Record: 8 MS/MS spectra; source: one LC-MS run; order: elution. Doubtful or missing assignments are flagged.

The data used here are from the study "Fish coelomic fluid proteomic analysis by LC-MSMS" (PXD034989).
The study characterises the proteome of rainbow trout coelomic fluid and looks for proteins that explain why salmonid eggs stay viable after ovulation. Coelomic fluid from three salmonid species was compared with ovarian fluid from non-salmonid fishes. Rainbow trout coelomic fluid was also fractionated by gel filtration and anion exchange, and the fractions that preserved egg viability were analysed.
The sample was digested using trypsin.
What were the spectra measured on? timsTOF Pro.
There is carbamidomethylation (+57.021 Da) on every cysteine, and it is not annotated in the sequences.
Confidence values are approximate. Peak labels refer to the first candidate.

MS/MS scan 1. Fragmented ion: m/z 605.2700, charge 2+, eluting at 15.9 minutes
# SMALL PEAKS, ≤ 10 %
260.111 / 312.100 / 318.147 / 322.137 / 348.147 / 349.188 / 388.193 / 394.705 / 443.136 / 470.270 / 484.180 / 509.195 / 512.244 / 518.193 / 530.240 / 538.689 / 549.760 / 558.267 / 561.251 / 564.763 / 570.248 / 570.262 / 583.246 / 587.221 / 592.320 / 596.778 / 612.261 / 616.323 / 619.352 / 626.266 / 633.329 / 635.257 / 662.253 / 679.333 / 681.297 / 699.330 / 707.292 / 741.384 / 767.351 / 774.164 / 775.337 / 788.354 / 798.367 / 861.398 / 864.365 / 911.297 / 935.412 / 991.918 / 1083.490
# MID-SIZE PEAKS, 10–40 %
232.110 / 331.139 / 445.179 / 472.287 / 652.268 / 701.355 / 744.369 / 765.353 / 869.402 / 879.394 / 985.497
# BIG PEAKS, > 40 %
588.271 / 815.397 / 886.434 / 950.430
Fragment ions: a2 = 232.110 | b3 = 331.139 | b5 = 558.267 | y5-CH4SO = 588.271 | y5 = 652.268 | y6-CH4SO = 701.355 | y6 = 765.353 | y7-CH4SO = 815.397 | y7 = 879.394 | y8-CH4SO = 886.434 | y8 = 950.430 | y9-CH4SO = 985.497
Leading candidate: CVANLSENM[+15.9949]R
Conf.: fairly confident
Next best: none in contention
Mods: oxidation on M9
Formula: C46H80N16O18S2
Calculated mass: 1208.5278 Da
Error: -1.9 ppm
Order not shown by the fragments: C1-V2, S6-R10

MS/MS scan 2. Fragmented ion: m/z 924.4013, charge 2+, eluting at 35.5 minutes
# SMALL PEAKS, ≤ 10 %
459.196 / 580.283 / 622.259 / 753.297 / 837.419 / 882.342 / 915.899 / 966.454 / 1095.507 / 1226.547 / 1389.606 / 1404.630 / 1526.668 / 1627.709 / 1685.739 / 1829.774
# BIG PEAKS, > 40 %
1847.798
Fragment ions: b4 = 459.196 | y5 = 580.283 | b5 = 622.259 | b6 = 753.297 | y8 = 837.419 | b7 = 882.342 | precursor-NH3^2+ = 915.899 | y9 = 966.454 | y10 = 1095.507 | y11 = 1226.547 | y12 = 1389.606 | y13 = 1526.668 | y14 = 1627.709 | precursor = 1847.798
Leading candidate: YGTHYMEEGSLGGQYR
Conf.: confident
Next best: none in contention
Mods: none
Formula: C80H114N22O27S
Calculated mass: 1846.7944 Da
Error: -3.5 ppm
Order not shown by the fragments: Y1-G2, G9-L11, G12-R16

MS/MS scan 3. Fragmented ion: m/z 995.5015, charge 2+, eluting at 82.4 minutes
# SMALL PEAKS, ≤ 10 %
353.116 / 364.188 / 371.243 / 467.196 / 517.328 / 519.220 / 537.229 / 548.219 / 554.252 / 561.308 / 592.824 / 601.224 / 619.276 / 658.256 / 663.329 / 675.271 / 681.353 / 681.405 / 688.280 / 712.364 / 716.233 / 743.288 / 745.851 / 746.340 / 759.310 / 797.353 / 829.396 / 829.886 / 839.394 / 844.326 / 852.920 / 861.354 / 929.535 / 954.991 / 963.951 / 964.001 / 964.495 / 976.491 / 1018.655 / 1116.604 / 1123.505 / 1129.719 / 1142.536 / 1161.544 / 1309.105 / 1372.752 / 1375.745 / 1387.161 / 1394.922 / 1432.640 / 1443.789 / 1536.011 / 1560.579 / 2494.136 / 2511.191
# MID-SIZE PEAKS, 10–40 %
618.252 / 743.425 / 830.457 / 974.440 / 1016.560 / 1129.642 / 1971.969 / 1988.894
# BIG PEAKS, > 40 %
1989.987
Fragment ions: y5 = 517.328 | b6-CH4SO = 554.252 | b6-NH3 = 601.224 | b6 = 618.252 | b7-NH3 = 658.256 | b7 = 675.271 | y7 = 743.425 | b8-CH4SO = 797.353 | y8 = 830.457 | b8-NH3 = 844.326 | b8 = 861.354 | y9 = 929.535 | b9 = 974.440 | y10 = 1016.560 | y11 = 1129.642 | b11-H2O = 1142.536 | y13 = 1372.752 | y14 = 1443.789 | precursor = 1989.987
Leading candidate: M[+15.9949]GNDLAGWLSVSPETGVIK
Conf.: confident
Next best: none in contention
Mods: oxidation on M1
Formula: C87H140N22O29S
Calculated mass: 1988.9877 Da
Error: +0.4 ppm
Order not shown by the fragments: M1-L5, P13-E14, T15-K19

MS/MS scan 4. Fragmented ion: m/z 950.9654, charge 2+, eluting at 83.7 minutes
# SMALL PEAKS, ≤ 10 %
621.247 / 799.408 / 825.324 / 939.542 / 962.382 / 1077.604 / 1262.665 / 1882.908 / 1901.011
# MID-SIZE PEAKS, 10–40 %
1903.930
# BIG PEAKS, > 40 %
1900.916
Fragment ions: b6-H2O = 621.247 | y13^2+ = 799.408 | b8 = 825.324 | y7 = 939.542 | b9 = 962.382 | y10 = 1262.665 | precursor = 1900.916
Leading candidate: SSESFTADHPFLFFIR
Conf.: fairly confident
Next best: none in contention
Mods: none
Formula: C90H125N21O25
Calculated mass: 1899.9155 Da
Error: +0.4 ppm
Order not shown by the fragments: S1-E3, S4-T6, A7-D8, P10-R16

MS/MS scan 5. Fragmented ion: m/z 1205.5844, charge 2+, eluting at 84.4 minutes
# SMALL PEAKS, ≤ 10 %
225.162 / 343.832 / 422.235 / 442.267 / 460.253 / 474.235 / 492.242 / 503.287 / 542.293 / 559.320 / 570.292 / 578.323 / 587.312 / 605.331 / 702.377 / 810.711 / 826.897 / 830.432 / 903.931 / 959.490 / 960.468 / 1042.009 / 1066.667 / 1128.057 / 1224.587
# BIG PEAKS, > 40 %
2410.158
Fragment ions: y3 = 422.235 | b5-H2O = 474.235 | b5 = 492.242 | b6-H2O = 587.312 | b6 = 605.331 | b7 = 702.377 | b9 = 830.432 | b10 = 959.490 | precursor = 2410.158
Leading candidate: GVTAYLPGAEEVWYDVHTFQK
Conf.: fairly confident
Next best: none in contention
Mods: none
Formula: C113H160N26O33
Calculated mass: 2409.1641 Da
Error: -4.1 ppm
Order not shown by the fragments: G1-Y5, G8-A9, E11-T18, F19-K21

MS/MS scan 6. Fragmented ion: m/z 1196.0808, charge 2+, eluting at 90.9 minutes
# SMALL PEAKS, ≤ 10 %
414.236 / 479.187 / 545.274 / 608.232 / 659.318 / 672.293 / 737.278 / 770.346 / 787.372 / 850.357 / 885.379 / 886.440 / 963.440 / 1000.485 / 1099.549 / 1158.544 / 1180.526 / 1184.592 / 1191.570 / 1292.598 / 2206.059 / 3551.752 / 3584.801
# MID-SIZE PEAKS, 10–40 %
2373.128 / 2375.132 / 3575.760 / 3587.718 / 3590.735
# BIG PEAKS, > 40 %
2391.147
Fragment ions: b4 = 414.236 | y4 = 479.187 | b5 = 545.274 | y5 = 608.232 | b6 = 659.318 | y6 = 737.278 | b7-NH3 = 770.346 | b7 = 787.372 | y7 = 850.357 | b8 = 886.440 | y8 = 963.440 | b9 = 1000.485 | b10 = 1099.549 | y11 = 1292.598 | precursor = 2391.147
Leading candidate: VSQVMNQVNVLSELLEEGDCK
Conf.: fairly confident
Next best: none in contention
Mods: only the fixed ones
Formula: C99H167N27O37S2
Calculated mass: 2390.1458 Da
Error: +0.5 ppm
Order not shown by the fragments: V1-V4, L11-E13, G18-K21

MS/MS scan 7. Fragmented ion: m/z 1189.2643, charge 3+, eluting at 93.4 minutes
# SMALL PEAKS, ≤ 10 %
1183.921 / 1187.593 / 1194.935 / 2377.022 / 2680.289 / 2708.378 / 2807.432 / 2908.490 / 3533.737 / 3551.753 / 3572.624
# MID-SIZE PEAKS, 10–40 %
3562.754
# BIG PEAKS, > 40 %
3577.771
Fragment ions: y24 = 2708.378 | y25 = 2807.432 | y26 = 2908.490
Leading candidate: TGEADAITVDGEHVYLAGLINYDLHPIIAENNK
Conf.: tentative
Next best: none in contention

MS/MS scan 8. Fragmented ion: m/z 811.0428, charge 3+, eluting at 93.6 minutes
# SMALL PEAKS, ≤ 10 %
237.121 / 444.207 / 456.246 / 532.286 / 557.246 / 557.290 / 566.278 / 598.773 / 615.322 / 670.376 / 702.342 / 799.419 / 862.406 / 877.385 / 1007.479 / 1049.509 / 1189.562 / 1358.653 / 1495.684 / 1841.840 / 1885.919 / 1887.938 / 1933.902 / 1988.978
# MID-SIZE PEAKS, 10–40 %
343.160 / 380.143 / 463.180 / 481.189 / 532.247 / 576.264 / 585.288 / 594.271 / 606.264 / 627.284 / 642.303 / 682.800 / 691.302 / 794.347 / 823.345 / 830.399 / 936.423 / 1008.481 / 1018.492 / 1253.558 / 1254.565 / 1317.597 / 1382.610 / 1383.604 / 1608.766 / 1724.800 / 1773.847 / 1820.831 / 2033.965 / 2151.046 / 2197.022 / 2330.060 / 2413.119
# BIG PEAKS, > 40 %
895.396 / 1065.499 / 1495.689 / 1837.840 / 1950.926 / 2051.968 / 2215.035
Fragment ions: int(LND) = 343.160 | b3 = 380.143 | int(TLND) = 444.207 | int(LNDI) = 456.246 | b4-H2O = 463.180 | b4 = 481.189 | y4 = 532.286 | a5 = 566.278 | b5-H2O = 576.264 | b5 = 594.271 | y10^2+ = 598.773 | y5-CH4SO = 615.322 | y11^2+ = 627.284 | y12-H2O^2+ = 682.800 | y6 = 794.347 | b7 = 823.345 | y15-CH4SO^2+ = 830.399 | y15^2+ = 862.406 | y7-H2O = 877.385 | y7 = 895.396 | b8 = 936.423 | y8 = 1008.481 | b9 = 1049.509 | y9 = 1065.499 | y11-CH4SO = 1189.562 | y11 = 1253.558 | y12 = 1382.610 | y12 isotope = 1383.604 | y13 = 1495.689 | y14 = 1608.766 | y16-CH4SO = 1773.847 | y16-NH3 = 1820.831 | y16 = 1837.840 | y17-NH3 = 1933.902 | y17 = 1950.926 | y18-H2O = 2033.965 | y18 = 2051.968 | y19-CH4SO = 2151.046 | y19-H2O = 2197.022 | y19 = 2215.035 | y20 = 2330.060
Leading candidate: TDYTLNDILEGMGITDM[+15.9949]FTHK
Conf.: confident
Next best: none in contention
Mods: oxidation on M17
Formula: C105H163N25O37S2
Calculated mass: 2430.1083 Da
Error: -0.7 ppm
Order not shown by the fragments: D16-M17, F18-K21